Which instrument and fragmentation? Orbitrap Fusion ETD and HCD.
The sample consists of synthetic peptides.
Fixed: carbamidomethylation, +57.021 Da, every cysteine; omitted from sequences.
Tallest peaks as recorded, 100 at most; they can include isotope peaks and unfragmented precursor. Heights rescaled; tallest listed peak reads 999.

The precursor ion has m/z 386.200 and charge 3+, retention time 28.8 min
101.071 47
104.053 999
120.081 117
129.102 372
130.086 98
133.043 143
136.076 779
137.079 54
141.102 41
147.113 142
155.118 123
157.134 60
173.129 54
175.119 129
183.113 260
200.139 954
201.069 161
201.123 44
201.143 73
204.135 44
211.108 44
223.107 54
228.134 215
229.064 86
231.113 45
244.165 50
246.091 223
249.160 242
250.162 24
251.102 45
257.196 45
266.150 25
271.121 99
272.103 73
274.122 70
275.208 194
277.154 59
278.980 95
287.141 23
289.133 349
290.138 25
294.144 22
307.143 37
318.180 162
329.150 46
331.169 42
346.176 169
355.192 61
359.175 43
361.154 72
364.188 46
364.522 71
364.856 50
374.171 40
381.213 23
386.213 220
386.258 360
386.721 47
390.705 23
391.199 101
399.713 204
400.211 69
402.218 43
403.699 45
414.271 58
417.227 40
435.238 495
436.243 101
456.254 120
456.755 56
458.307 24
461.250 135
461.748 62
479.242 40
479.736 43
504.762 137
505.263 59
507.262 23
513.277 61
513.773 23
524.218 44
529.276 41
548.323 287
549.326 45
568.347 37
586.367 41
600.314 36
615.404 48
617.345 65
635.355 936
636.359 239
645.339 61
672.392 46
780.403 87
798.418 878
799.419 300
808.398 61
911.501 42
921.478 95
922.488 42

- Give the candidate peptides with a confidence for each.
  MNLYSLCKK
Confidence in the match: very strong, 99%
Alternatives: none in contention

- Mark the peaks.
  M immonium: 104.053
y1-H2O: 129.102
y1-NH3: 130.086
C(cam) immonium: 133.043
Y immonium: 136.076
Y immonium isotope: 137.079
y1: 147.113
int(SL-CO): 173.129
int(SL-H2O): 183.113
int(NL-CO): 200.139
int(SL): 201.123
int(NL-CO) isotope: 201.143
int(YS-CO): 223.107
int(NL): 228.134
b2-NH3: 229.064
b2: 246.091
int(LY-CO): 249.160
int(LY-CO) isotope: 250.162
int(YS): 251.102
y2-H2O: 257.196
y4-NH3++: 266.150
int(LC): 274.122
y2: 275.208
int(LY): 277.154
int(CK): 289.133
int(CK) isotope: 290.138
y5++: 318.180
int(LYS-H2O): 346.176
b3: 359.175
int(SLC): 361.154
int(LYS): 364.188
y6-H2O++: 390.705
y6-NH3++: 391.199
y6++: 399.713
y6++ isotope: 400.211
int(LCK): 402.218
y3-H2O: 417.227
y3: 435.238
y3 isotope: 436.243
y7++: 456.254
y7++ isotope: 456.755
y8-NH3++: 504.762
y8-NH3++ isotope: 505.263
y8++: 513.277
y8++ isotope: 513.773
int(YSLC): 524.218
y4: 548.323
y4 isotope: 549.326
y5-H2O: 617.345
y5: 635.355
y5 isotope: 636.359
y6-H2O: 780.403
y6: 798.418
y6 isotope: 799.419
y7: 911.501

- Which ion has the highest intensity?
  mz=104.053; ion=M immonium; description=the immonium ion of methionine

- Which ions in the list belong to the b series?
  b2 and b3.

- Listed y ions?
  y1, y2, y3, y4, y5, y6, y7 and y8.

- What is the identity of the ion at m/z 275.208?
  For m/z 275.208, the assignment is y2: the last 2 residues (KK), charge 1+.